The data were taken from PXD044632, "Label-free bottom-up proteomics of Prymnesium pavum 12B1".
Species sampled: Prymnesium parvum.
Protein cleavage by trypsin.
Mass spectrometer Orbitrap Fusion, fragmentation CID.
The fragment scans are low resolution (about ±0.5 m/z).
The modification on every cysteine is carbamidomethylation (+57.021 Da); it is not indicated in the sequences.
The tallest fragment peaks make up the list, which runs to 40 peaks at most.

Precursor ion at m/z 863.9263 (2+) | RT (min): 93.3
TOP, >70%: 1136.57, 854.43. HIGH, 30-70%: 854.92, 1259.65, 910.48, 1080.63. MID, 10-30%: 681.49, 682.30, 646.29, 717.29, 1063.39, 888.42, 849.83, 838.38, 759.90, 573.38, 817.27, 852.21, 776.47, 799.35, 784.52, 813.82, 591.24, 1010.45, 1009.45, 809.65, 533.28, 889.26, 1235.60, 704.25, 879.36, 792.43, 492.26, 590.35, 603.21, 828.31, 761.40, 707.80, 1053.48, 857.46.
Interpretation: AILDSM(+15.99)GLTYADALEK [0.90]
Modified residues: oxidation on M6
Elemental formula: C75H123N17O27S
Calculated mass: 1725.8495 Da
Error: -6.6 ppm
Intensity explained: 29%
Cleavages seen: 5 of 15
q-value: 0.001
From protein: Uncharacterized protein (AB1Y20_023197, A0AB34JER7)
Position in protein: 1390-1405
Taxon: Prymnesium parvum
Observed mass: 1725.838 Da
Order not fixed by the main ion series: I2-M6, T9-Y10, A11-K16
Explained peaks: 854.43 p-H2O++ | 910.48 y(8) | 1080.63 y(10) | 646.29 y(6) | 1063.39 b(10)-H2O or y(10)-NH3 | 817.27 b(8) | 799.35 b(8)-H2O | 704.25 b(7) | 792.43 y(7)-NH3 | 828.31 y(15)++